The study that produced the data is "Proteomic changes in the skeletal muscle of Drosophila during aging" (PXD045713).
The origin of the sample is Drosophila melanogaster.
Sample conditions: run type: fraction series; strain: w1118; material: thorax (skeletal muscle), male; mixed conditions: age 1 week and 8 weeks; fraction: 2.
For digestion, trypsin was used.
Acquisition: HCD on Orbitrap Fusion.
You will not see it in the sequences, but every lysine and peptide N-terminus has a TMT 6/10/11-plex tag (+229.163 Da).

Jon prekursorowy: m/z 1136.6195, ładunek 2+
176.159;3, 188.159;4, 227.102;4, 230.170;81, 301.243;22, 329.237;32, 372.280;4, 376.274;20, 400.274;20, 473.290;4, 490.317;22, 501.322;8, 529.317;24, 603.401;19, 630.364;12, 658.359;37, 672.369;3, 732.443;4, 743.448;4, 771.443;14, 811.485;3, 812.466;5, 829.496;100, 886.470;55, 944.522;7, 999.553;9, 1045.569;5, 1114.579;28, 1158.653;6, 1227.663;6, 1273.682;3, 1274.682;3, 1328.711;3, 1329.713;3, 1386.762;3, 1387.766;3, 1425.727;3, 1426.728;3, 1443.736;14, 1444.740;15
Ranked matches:
1) VAEELDIDLTDPELNK (confidence 0.99)
Molecular formula: C94[13C]8H168N20[15N]2O35
Theoretical neutral mass: 2271.2252 Da
Intensity explained: 98%
Bond coverage: 15 of 15
Source protein: Igloo, isoform A (igl, Q7JPS2)
Observed mass: 2271.224 Da
Ion assignments: 227.102 is int. PE, 230.170 is cleaved tag, 301.243 is a1, 329.237 is b1, 372.280 is a2, 376.274 is y1, 400.274 is b2, 473.290 is y2-NH3, 490.317 is y2, 501.322 is a3, 529.317 is b3, 603.401 is y3, 630.364 is a4, 658.359 is b4, 732.443 is y4, 743.448 is a5, 771.443 is b5, 811.485 is y5-H2O, 812.466 is y5-NH3, 829.496 is y5, 886.470 is b6, 944.522 is y6, 999.553 is b7, 1045.569 is y7, 1114.579 is b8, 1158.653 is y8, 1227.663 is b9, 1273.682 is y9, 1274.682 is y9 M+1, 1328.711 is b10, 1329.713 is b10 M+1, 1386.762 is y10, 1387.766 is y10 M+1, 1425.727 is b11-H2O, 1426.728 is b11-H2O M+1, 1443.736 is b11, 1444.740 is b11 M+1